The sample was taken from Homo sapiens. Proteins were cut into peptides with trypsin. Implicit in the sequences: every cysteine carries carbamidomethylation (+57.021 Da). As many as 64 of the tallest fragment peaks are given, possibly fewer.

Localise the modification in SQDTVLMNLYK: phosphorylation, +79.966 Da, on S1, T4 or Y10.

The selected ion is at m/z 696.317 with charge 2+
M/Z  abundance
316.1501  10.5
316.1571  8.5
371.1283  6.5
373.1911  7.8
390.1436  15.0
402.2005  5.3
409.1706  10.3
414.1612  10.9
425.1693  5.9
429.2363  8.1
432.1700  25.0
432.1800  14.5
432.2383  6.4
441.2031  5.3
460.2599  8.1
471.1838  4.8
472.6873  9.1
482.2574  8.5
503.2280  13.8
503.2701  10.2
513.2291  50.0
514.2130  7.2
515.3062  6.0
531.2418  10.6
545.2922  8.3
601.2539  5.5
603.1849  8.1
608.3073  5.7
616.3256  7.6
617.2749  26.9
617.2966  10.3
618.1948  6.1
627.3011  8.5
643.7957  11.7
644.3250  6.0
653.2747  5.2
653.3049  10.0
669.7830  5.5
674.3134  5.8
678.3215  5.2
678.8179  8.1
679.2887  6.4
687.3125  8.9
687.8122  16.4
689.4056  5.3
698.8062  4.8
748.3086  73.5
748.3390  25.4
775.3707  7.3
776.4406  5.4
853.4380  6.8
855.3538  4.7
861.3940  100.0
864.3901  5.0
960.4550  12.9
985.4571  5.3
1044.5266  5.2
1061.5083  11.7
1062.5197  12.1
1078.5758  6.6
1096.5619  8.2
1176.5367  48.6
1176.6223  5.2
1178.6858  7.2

The position is Y10, as in SQDTVLMNLY[+79.9663]K. Modification at Y10 explains y4 at 617.2749, y5 at 748.3086 and y6 at 861.3940; modification at T4 does not. Y10, not S1, is consistent with y5 at 748.3086, y6 at 861.3940 and y9 at 1176.5367.

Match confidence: 0.99
Marked peaks:
  316.1501 internal-DTV
  390.1436 y2
  414.1612 b4-H2O
  429.2363 internal-DTVL
  432.1700 b4
  503.2280 y3
  513.2291 b5-H2O
  514.2130 b5-NH3
  531.2418 b5
  616.3256 a6
  617.2749 y4
  627.3011 b6-NH3
  643.7957 y10-H2O++
  644.3250 b6
  687.3125 precursor-H2O++
  687.8122 precursor-NH3++
  748.3086 y5
  775.3707 b7
  861.3940 y6
  960.4550 y7
  985.4571 b9-NH3
  1061.5083 y8
  1062.5197 y8 13C
  1176.5367 y9